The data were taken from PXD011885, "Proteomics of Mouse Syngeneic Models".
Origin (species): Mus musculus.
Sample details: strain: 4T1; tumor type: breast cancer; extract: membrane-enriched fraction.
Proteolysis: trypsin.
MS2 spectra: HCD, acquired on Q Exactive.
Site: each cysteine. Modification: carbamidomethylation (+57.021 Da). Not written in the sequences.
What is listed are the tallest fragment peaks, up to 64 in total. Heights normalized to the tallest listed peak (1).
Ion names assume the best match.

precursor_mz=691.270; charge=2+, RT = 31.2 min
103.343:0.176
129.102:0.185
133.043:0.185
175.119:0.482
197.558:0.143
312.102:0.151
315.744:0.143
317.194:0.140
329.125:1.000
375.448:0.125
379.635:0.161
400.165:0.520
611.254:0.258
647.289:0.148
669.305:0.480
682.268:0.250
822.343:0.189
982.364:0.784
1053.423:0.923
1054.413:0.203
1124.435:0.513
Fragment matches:
y1 +R 175.119
y3 +AA 317.194
y7 822.343
y8 +C 982.364
y10 +AA 1124.435
y11++ +P 611.254
b3 +CPA 329.125
b4 +A 400.165
a1 133.043
precursor-H2O++ 682.268
Proposed peptide: CPAACECSEAAR
Confidence in the match: very high
Modifications: only the fixed ones
Monoisotopic mass: 1380.5221 Da
Backbone bonds with an ion: 7 of 11
Protein: Trophoblast glycoprotein (Tpbg, Q9Z0L0)
Residues: 62-73
Measured neutral mass: 1380.525 Da